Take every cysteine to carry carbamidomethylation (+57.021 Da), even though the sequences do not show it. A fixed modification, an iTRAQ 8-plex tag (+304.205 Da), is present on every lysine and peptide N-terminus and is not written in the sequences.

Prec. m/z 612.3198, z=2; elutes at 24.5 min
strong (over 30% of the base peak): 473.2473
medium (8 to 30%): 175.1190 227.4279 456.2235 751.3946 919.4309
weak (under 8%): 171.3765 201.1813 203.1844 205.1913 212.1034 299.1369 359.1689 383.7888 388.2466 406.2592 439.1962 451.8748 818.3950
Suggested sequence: TMVDPNSR 85%
Theoretical neutral mass: 1222.6283 Da; Precursor mass error: -2.6 ppm; Explained intensity: 70%; Bonds covered: 3 of 7; Stretches of unproven order: M2-D4, P5-S7
Peaks accounted for: y4 (473.2473) | y4-NH3 (456.2235) | y1 (175.1190) | b4 (751.3946) | int(PN) (212.1034) | b1 (406.2592) | y3-NH3 (359.1689) | y7 (818.3950) | int(PNS) (299.1369)

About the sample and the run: Material from Capra hircus was analysed. Enzymatic digestion was performed using trypsin. Mass spectrometer: Q Exactive HF.